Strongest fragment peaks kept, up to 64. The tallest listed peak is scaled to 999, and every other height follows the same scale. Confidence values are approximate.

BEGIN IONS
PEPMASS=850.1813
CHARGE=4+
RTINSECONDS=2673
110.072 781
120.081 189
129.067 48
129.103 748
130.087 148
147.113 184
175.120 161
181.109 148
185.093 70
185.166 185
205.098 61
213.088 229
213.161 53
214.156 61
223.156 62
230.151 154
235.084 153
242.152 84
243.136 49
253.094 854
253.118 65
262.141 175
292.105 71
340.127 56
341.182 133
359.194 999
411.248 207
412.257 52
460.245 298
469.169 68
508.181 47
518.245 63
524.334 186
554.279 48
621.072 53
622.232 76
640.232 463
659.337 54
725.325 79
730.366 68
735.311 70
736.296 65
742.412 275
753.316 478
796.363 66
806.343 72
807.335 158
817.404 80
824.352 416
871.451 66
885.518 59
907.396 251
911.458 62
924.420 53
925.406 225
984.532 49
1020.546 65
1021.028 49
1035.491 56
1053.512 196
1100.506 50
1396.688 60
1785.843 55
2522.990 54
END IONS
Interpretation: HDSEGNLATKQIVFLQRPVM[Oxidation]WNSAAQTPDK
Confidence in the match: very strong, 99%
Mods: oxidation on M20; Intensity explained: 81%; Bonds covered: 15 of 29; Protein match: Raftlin-2 (RFTN2, Q52LD8); Position in protein: 383-412; Taxon: Homo sapiens; Observed mass: 3396.696 Da
What each peak is: 110.072 -> imm. H; 120.081 -> imm. F; 129.103 -> y1-H2O; 130.087 -> y1-NH3; 147.113 -> y1; 185.093 -> internal-PD-CO; 185.166 -> internal-IV-CO; 213.088 -> internal-PD; 213.161 -> internal-IV; 214.156 -> internal-QI-CO; 230.151 -> internal-TK; 235.084 -> b4^2; 242.152 -> internal-QI; 253.094 -> b2; 262.141 -> y2; 340.127 -> b3; 341.182 -> y3-H2O; 359.194 -> y3; 460.245 -> y4; 469.169 -> b4; 508.181 -> b5-H2O; 518.245 -> b10-H2O^2; 622.232 -> b6-H2O; 640.232 -> b6; 659.337 -> y6; 725.325 -> a7; 730.366 -> y7; 735.311 -> b7-H2O; 736.296 -> b7-NH3; 753.316 -> b7; 796.363 -> a8; 806.343 -> b8-H2O; 807.335 -> b8-NH3; 817.404 -> y8; 824.352 -> b8; 907.396 -> b9-H2O; 925.406 -> b9; 1035.491 -> b10-H2O; 1053.512 -> b10; 1100.506 -> y10-NH3; 1396.688 -> b25-H2O^2

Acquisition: Derived from Homo sapiens. The digesting enzyme was trypsin. Fragmentation | HCD.